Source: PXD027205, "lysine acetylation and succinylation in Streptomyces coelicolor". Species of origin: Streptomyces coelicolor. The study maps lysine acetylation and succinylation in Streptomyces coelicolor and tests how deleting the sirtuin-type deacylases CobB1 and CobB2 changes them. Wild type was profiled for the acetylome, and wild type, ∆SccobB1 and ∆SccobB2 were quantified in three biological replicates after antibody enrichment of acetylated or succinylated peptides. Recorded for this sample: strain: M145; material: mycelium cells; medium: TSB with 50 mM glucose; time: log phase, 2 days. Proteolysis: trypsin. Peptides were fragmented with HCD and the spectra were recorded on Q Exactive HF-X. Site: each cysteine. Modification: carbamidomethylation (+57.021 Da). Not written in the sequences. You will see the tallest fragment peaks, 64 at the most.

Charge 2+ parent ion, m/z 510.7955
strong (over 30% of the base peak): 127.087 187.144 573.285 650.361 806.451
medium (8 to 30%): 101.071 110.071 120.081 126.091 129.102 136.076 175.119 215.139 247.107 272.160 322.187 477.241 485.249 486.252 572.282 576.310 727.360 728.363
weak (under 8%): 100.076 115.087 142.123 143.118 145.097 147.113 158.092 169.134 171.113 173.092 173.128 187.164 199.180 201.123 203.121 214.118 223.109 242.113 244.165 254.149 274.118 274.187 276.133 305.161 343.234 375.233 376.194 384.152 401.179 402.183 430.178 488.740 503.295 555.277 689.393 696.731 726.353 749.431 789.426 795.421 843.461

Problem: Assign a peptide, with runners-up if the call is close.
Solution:
1. TLGVFQTVR [0.99]

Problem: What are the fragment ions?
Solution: 175.119 y1+; 274.187 y2+; 375.233 y3+; 503.295 y4+; 650.361 y5+; 749.431 y6+; 806.451 y7+; 215.139 b2+; 272.160 b3+; 158.092 y1-NH3+; 789.426 y7-NH3+; 254.149 b3-H2O+; 187.144 a2+; 244.165 a3+; 143.118 internal LG-CO; 171.113 internal LG; 173.128 internal TV-CO; 201.123 internal TV; 276.133 internal FQ; 101.071 imm. Q; 120.081 imm. F

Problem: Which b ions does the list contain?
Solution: b2 and b3.

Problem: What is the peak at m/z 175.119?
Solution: What appears at m/z 175.119 is y1+, namely the last residue (R), charge 1+.

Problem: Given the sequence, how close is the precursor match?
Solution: Referenced to the computed m/z of 510.7955, the error is +0.1 ppm.